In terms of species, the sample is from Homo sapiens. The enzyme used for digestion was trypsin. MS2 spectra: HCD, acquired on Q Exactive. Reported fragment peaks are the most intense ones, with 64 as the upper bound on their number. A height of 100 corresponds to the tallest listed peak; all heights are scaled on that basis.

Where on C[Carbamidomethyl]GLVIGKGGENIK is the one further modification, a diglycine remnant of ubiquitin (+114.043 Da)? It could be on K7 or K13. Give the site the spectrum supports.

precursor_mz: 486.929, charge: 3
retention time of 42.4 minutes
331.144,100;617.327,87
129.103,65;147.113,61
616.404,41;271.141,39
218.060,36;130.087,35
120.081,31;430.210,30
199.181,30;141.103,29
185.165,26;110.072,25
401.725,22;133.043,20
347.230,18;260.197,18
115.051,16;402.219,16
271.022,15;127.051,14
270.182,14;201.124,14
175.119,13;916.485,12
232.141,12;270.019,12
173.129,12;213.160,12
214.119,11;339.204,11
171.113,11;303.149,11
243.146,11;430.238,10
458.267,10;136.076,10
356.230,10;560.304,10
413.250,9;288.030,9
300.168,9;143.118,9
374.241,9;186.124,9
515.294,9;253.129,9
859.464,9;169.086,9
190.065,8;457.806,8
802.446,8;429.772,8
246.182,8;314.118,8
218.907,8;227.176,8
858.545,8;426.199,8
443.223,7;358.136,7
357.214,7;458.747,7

The observation of y1 at 147.113, y2 at 260.197 and y5 at 560.304 is consistent with K7 and inconsistent with K13. site: K7 | peptide: C[Carbamidomethyl]GLVIGK[GG]GGENIK.

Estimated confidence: very high
Identified fragments: GG internal at 115.051; y1-H2O at 129.103; y1-NH3 at 130.087; a1 at 133.043; GL-CO internal at 143.118; y1 at 147.113; GL internal at 171.113; LV-CO internal at 185.165; a2 at 190.065; LV internal at 213.160; b2 at 218.060; y2 at 260.197; GLV internal at 270.182; GK[GG] internal at 300.168; a3 at 303.149; b3 at 331.144; y3-H2O at 356.230; y3-NH3 at 357.214; GGEN internal at 358.136; y3 at 374.241; a4 at 402.219; IGK[GG] internal at 413.250; b4 at 430.210; y7++ at 430.238; y8++ at 458.747; y9++ at 515.294; y5 at 560.304; y6 at 617.327; y7 at 859.464; y8 at 916.485